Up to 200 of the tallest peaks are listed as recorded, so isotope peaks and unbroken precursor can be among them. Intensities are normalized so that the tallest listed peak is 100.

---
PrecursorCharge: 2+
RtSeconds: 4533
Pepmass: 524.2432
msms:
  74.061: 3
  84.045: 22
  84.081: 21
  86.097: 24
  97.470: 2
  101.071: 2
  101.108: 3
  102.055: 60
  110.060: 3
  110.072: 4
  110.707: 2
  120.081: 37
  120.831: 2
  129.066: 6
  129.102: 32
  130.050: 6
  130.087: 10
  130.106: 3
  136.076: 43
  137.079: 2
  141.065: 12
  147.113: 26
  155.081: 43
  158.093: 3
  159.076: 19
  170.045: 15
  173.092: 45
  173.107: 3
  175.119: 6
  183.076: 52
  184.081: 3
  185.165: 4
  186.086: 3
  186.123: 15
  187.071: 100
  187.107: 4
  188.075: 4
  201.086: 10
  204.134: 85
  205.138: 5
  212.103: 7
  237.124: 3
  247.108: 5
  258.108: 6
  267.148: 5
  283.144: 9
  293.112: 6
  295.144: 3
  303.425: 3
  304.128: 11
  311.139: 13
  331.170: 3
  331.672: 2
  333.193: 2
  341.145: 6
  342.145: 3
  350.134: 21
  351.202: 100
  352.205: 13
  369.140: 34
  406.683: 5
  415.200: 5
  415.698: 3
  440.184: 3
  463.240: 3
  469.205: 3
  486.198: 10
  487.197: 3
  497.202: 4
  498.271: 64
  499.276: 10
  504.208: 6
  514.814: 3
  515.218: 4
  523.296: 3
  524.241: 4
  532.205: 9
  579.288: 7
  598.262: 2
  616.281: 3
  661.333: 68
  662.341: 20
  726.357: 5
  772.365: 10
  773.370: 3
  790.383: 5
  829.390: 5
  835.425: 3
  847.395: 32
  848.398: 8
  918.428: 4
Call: EAGEYFFGK (confident, 99%)
Mass error: +0.9 ppm; Matched intensity: 82%; Cleavages seen: 8 of 8; Measured neutral mass: 1046.472 Da; Stretches of unproven order: none
Interpreted peaks: immonium E-H2O at 84.045, immonium K-NH3 at 84.081, internal-AG-CO at 101.071, immonium K at 101.108, a1 at 102.055, immonium F at 120.081, internal-AG at 129.066, y1-H2O at 129.102, y1-NH3 at 130.087, y1-H2O iso1 at 130.106, immonium Y at 136.076, immonium Y iso1 at 137.079, y1 at 147.113, internal-GE-CO at 159.076, a2 at 173.092, b2-H2O at 183.076, b2-H2O iso1 at 184.081, y2-H2O at 186.123, internal-GE at 187.071, y2-NH3 at 187.107, internal-GE iso1 at 188.075, b2 at 201.086, y2 at 204.134, y2 iso1 at 205.138, b3 at 258.108, internal-FF-CO at 267.148, internal-YF-CO at 283.144, internal-EY at 293.112, internal-FF at 295.144, internal-YF at 311.139, y5(2+) at 331.170, y5(2+) iso1 at 331.672, y3-H2O at 333.193, internal-GEY at 350.134, y3 at 351.202, y3 iso1 at 352.205, b4-H2O at 369.140, y7-H2O(2+) at 415.200, y7-H2O(2+) iso1 at 415.698, internal-EYF at 440.184, internal-GEYF at 497.202, y4 at 498.271, y4 iso1 at 499.276, precursor(2+) at 524.241, b5-H2O at 532.205, y5 at 661.333, y5 iso1 at 662.341, y6-H2O at 772.365, y6-H2O iso1 at 773.370, y6 at 790.383, y7-H2O at 829.390, y7 at 847.395, y7 iso1 at 848.398, y8 at 918.428

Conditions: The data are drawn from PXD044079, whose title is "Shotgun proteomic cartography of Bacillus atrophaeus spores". Species: Bacillus atrophaeus ATCC 9372. Conditions of this sample: strain: ATCC 9372; material: spores; extract: SDS-PAGE single band, trypsin digest. The peptides come from proteins digested with trypsin. What were the spectra measured on? Q Exactive HF.